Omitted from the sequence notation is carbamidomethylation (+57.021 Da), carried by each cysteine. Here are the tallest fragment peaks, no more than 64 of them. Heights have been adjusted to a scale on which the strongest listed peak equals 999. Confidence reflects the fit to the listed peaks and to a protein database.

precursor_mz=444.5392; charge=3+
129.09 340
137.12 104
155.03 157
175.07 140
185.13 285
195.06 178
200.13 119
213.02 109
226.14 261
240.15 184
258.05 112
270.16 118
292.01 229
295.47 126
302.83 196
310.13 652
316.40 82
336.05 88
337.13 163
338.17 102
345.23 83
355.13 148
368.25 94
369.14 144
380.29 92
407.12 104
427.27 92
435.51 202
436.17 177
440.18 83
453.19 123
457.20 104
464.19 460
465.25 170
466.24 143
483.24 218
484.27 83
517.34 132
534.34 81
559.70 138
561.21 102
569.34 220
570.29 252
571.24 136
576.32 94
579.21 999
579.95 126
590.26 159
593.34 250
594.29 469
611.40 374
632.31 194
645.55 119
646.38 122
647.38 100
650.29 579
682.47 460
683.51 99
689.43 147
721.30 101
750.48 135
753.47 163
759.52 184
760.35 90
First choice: HGDPGDAAQQEAK[Label:13C(6)15N(2)] (99%)
Mass error: -2.7 ppm; Explained intensity: 48%; Bonds covered: 10 of 12; Species: Homo sapiens; Neutral mass: 1330.596 Da
Identified fragments:
137.12  y1-H2O
195.06  b2
226.14  y2
310.13  b3
355.13  y3
407.12  b4
464.19  b5
483.24  y4
484.27  y4 isotope
569.34  y11++
579.21  b6
593.34  y5-H2O
594.29  y5-NH3
611.40  y5
650.29  b7
682.47  y6
683.51  y6 isotope
721.30  b8
753.47  y7

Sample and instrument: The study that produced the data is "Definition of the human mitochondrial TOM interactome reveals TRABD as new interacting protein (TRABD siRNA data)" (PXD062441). Material from Homo sapiens was analysed. Sample conditions: strain: HEK293 Flp-In T-REx; material: whole cell lysate; medium: SILAC DMEM high glucose with 10% dialyzed FBS; time: 72 h after siRNA transfection; silac mix: TRABD siRNA versus non-targeting siRNA. Enzymatic digestion was performed using trypsin. Spectra were acquired by HCD fragmentation; the instrument was Orbitrap Ascend. Fragments were measured at unit resolution, so match them within 0.5 m/z.